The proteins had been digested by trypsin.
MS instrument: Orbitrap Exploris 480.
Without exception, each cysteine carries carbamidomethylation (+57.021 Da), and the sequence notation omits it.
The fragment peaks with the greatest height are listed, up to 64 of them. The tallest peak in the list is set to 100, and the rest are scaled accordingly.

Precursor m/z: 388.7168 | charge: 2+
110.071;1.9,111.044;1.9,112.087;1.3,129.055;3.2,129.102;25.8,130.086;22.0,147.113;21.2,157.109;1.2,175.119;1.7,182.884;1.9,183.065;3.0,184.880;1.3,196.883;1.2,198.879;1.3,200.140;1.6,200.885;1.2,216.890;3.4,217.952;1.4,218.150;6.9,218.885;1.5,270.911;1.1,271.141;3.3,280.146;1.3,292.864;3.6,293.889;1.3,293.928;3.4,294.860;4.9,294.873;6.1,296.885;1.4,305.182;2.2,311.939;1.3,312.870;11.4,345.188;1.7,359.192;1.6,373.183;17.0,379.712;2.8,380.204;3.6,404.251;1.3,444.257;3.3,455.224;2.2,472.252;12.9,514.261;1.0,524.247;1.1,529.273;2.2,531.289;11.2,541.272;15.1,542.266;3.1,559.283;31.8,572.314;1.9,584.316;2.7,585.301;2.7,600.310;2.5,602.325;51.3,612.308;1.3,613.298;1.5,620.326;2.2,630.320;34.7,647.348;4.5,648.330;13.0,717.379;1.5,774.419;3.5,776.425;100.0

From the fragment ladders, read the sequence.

The precursor ion (m/z 388.7168, charge 2+) has a neutral mass of 775.419 Da.

y ladder from the C-terminus, baseline water + proton = 19.018:
y1 147.113: +128.095 = K
y2 218.150: +71.037 = A
y3 305.182: +87.032 = S
y4 404.251: +99.069 = V
y6 620.326: +216.075 = maybe D + T, or E + S; order not shown
From the last y ion to the whole peptide (MH+): 156.10 = R

b ions read from the N-terminal end; the starting point is a proton (1.007):
b ion 373.183: +372.176 = perhaps W + W
b ion 472.252: +99.069 = V
b ion 559.283: +87.031 = S
b ion 630.320: +71.037 = A
Interval from the last b ion to the full peptide (MH+ less H2O): 128.10 = K

Combined: R<216.075>VSAK. These steps give only the mass of each gap.

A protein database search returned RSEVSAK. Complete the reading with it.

The gap of 216.075 is SE, calculated 216.075.
Its calculated mass is 775.419 Da, and the precursor gives 775.419.

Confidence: 99%
Marked peaks:
mz,ion
112.087,imm(R-17)
129.102,y1-18
130.086,y1-17
147.113,y1
200.140,y2-18
218.150,y2
271.141,b5-18(2+)
280.146,b5(2+)
305.182,y3
345.188,a3
373.183,b3
379.712,precursor-18(2+)
380.204,precursor-17(2+)
404.251,y4
444.257,a4
455.224,b4-17
472.252,b4
531.289,a5
541.272,b5-18
559.283,b5
602.325,a6
612.308,b6-18
613.298,b6-17
620.326,y6
630.320,b6
776.425,precursor